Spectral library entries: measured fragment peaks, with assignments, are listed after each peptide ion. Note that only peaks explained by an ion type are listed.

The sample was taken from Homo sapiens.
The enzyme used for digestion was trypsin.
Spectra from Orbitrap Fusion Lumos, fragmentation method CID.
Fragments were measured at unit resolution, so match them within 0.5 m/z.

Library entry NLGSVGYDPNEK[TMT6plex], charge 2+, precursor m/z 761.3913
228.12; 5 (b(2))
285.15; 6 (b(3))
354.11; 12 (b(4)-H2O)
372.13; 10 (b(4))
376.24; 16 (y(1))
453.23; 30 (b(5)-H2O)
471.27; 9 (b(5))
505.25; 6 (y(2))
511.27; 17 (b(6)-NH3)
512.18; 7 (b(6)-NH3 isotope)
576.23; 17 (y(8)++)
619.56; 15 (y(9)++)
648.18; 53 (y(10)++)
673.26; 16 (b(7)-H2O)
674.32; 33 (b(7)-NH3)
691.31; 11 (b(7))
716.37; 100 (y(4))
789.41; 8 (b(8)-NH3)
806.34; 27 (b(8))
831.45; 63 (y(5))
994.47; 23 (y(6))
1051.55; 79 (y(7))
1150.55; 9 (y(8))
Match probability: 0.99

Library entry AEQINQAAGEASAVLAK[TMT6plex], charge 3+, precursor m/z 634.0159
376.26; 66 (y(1))
377.25; 18 (y(1) isotope)
429.36; 7 (y(2)-H2O)
447.38; 71 (y(2))
448.34; 16 (y(2) isotope)
556.35; 5 (b(5))
560.34; 25 (y(3))
561.48; 11 (y(3) isotope)
576.89; 4 (b(12)-H2O++)
612.52; 24 (b(13)-H2O++)
621.38; 7 (b(13)++)
659.43; 8 (y(4))
671.13; 77 (b(14)++)
684.24; 5 (b(6))
727.62; 100 (b(15)++)
763.21; 97 (b(16)++)
786.49; 7 (y(14)++)
826.48; 5 (b(8))
1012.57; 5 (b(10))
1241.60; 4 (b(13))
Match probability: 0.99

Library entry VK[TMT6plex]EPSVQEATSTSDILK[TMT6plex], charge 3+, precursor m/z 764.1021
376.29; 38 (y(1))
377.27; 4 (y(1) isotope)
489.39; 57 (y(2))
490.32; 9 (y(2) isotope)
599.39; 14 (b(9)++)
602.45; 14 (y(3))
649.97; 18 (b(10)++)
684.50; 12 (b(11)-H2O++)
693.23; 13 (b(11)++)
702.50; 9 (y(11)-H2O++)
711.51; 27 (y(11)++)
717.41; 25 (y(4))
734.98; 14 (b(12)-H2O++)
744.16; 14 (b(12)++)
787.49; 11 (b(13)++ or y(5)-NH3)
804.59; 17 (y(5) or y(13)++)
845.07; 27 (b(14)++)
869.61; 4 (b(6))
892.66; 20 (b(15)-H2O++)
901.60; 91 (b(15)++)
905.64; 11 (y(6))
949.20; 31 (b(16)-H2O++)
958.15; 100 (b(16)++)
992.58; 6 (y(7))
1093.68; 7 (y(8))
Match probability: 0.99

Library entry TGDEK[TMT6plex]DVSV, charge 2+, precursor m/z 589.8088
187.07; 2 (y(2)-H2O)
205.06; 12 (y(2))
274.05; 6 (b(3))
304.08; 2 (y(3))
403.11; 2 (b(4))
429.21; 13 (b(6)-H2O++)
438.31; 10 (b(6)++)
478.80; 51 (b(7)-H2O++)
487.81; 100 (b(7)++)
522.32; 23 (b(8)-H2O++)
531.32; 40 (b(8)++)
580.80; 11 (parent-H2O++)
760.37; 11 (b(5))
761.43; 3 (b(5) isotope)
776.42; 3 (y(5))
857.41; 8 (b(6)-H2O)
875.40; 11 (b(6))
876.34; 3 (b(6) isotope)
974.49; 37 (b(7))
975.48; 8 (b(7) isotope)
Match probability: 0.99

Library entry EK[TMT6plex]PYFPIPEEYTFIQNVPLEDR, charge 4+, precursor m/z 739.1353
290.09; 4 (y(2))
315.26; 10 (y(5)++)
447.92; 29 (b(5)++)
487.31; 12 (b(2))
496.43; 6 (b(6)++)
532.27; 4 (y(4))
553.05; 39 (b(7)++)
629.31; 100 (y(5))
630.32; 32 (y(5) isotope)
728.38; 11 (y(6))
811.83; 4 (b(11)++)
842.40; 15 (y(7))
843.45; 6 (y(7) isotope)
862.52; 10 (b(12)++)
894.54; 10 (b(5))
895.51; 5 (b(5) isotope)
925.71; 11 (y(15)++)
936.16; 29 (b(13)++)
953.50; 4 (y(8)-NH3)
970.49; 7 (y(8))
971.56; 3 (y(8) isotope)
992.88; 20 (b(14)++)
1030.96; 32 (y(17)++)
1056.82; 13 (b(15)++)
1104.62; 10 (b(7))
1113.89; 23 (b(16)++)
1163.35; 14 (b(17)++)
Match probability: 0.99